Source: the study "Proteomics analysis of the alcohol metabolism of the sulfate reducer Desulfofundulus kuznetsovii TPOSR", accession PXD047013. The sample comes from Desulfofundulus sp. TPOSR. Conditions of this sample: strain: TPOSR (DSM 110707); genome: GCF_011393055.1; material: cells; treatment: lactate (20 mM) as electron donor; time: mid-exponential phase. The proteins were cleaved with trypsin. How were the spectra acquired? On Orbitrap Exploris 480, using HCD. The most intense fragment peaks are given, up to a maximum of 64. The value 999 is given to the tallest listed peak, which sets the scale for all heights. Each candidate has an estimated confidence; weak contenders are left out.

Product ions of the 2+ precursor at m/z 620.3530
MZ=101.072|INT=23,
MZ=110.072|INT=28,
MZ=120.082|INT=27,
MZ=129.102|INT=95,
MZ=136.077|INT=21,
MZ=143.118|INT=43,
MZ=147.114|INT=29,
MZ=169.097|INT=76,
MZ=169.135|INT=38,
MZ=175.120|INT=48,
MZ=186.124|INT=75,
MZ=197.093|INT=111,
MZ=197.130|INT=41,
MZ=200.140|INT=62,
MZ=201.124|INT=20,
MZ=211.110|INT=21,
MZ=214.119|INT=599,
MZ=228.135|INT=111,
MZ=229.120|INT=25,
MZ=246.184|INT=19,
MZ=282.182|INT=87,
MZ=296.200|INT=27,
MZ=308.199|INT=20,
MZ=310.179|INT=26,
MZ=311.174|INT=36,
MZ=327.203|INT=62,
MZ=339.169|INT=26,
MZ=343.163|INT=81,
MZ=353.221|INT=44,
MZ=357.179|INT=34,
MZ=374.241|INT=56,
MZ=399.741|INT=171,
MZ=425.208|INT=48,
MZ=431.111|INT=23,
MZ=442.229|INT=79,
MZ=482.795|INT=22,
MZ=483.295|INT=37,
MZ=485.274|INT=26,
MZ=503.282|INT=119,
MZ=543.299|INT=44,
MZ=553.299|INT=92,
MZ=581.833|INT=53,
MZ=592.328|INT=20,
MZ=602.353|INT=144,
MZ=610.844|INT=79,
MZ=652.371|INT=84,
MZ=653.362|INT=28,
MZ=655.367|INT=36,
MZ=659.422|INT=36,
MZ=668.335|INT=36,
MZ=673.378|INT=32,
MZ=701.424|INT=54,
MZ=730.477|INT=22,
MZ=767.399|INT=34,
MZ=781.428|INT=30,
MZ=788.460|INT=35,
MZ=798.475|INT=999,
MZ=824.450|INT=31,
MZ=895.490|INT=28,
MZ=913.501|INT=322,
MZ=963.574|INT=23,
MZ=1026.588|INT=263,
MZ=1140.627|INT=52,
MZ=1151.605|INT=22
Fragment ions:
798.475: y7
214.119: b2
913.501: y8
1026.588: y9
399.741: y7²⁺
602.353: y5
503.282: y4
197.093: b2-NH3
228.135: internal-NL
129.102: y1-H2O
553.299: internal-PVVEQ
652.371: internal-PVVEQV
343.163: internal-NLD
442.229: b4
186.124: a2
327.203: b3
200.140: internal-NL-CO
374.241: y3
701.424: y6
1140.627: y10
425.208: b4-NH3
197.130: internal-PV
169.135: internal-PV-CO
357.179: internal-VEQ
147.114: y1
895.490: y8-H2O
296.200: internal-PVV
485.274: y4-H2O
310.179: b3-NH3
339.169: internal-VEQ-H2O
229.120: internal-LD
101.072: imm Q
201.124: internal-LD-CO
246.184: y2
Rank 1: VNLDPVVEQVK
How sure: 0.99
Lower-ranked matches: none
Monoisotopic mass: 1238.6871 Da
Share of listed intensity explained: 79%
Bond coverage: 10 of 10
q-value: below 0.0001
Order not fixed by the main ion series: none